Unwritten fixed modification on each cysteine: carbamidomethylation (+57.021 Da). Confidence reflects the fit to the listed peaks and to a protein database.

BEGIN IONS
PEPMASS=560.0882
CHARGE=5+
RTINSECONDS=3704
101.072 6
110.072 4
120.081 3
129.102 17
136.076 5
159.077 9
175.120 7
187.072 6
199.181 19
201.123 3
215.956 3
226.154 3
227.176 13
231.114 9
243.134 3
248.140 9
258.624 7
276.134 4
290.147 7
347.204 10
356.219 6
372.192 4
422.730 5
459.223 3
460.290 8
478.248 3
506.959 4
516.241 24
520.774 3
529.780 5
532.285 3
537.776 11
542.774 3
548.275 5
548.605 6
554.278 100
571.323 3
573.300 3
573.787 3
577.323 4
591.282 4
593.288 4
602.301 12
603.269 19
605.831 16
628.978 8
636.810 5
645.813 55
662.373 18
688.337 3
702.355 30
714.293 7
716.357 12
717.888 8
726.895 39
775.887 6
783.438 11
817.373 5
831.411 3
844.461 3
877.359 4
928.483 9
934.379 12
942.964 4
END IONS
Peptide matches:
#1 LEFEDGSVLKQFLSETEKLSPEDR	90%
Modified residues: none | Formula: C123H194N30O44 | Precursor error: +6.5 ppm | Cleavages seen: 12 of 23 | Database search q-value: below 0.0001 | Species: Mus musculus | Order not shown by the fragments: L1-E2, F3-Q11, T16-E17, P21-E22
Assignments: y1 175.120 | y2 290.147 | y4 516.241 | y4++ 258.624 | y5 603.269 | y6 716.357 | y7 844.461 | y7++ 422.730 | y9++ 537.776 | y10++ 602.301 | y11++ 645.813 | y12++ 702.355 | y13++ 775.887 | b2 243.134 | y8-H2O++ 478.248 | y10-H2O++ 593.288 | y11-H2O++ 636.810 | y14-NH3++ 831.411 | b3-H2O 372.192 | imm. Q 101.072 | imm. F 120.081

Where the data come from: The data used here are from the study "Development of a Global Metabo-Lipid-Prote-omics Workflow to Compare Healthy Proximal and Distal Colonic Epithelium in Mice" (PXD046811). Species sampled: Mus musculus. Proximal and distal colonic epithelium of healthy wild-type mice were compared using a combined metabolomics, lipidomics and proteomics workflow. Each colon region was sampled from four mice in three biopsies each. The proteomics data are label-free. Proteins were subjected to digestion with trypsin. MS2 spectra: HCD, acquired on Q Exactive HF-X.